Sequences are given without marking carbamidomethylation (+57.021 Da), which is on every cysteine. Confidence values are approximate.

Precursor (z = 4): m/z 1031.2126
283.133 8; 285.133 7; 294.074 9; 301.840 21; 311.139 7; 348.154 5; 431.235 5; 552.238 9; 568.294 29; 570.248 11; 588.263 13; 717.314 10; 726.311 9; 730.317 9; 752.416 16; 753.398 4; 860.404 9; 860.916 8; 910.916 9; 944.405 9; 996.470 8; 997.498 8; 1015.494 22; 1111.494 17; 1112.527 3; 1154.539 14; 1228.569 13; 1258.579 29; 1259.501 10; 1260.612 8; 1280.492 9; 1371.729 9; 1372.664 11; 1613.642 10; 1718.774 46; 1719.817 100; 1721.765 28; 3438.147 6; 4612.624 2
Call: YFETANPDGSSGAWWFGGGSDLTPSYLFDEDAIHFHK 60%
Peak assignments:
311.139: b2+
348.154: internal PSY
431.235: y3+
568.294: y4+
726.311: b6+
752.416: y6+
996.470: y8+
1015.494: y17-H2O++
1111.494: y9+
1258.579: y10+
1280.492: b13-NH3+

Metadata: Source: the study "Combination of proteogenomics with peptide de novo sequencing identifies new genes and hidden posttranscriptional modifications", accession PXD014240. Sample from Sordaria macrospora. Conditions of this sample: strain: R19027 (wild type); genotype: wild type; genome: PRJNA391581; material: mycelium; time: 7 days; medium: BMM liquid medium; method: trypsin digestion, pH 8. Proteins were digested with trypsin.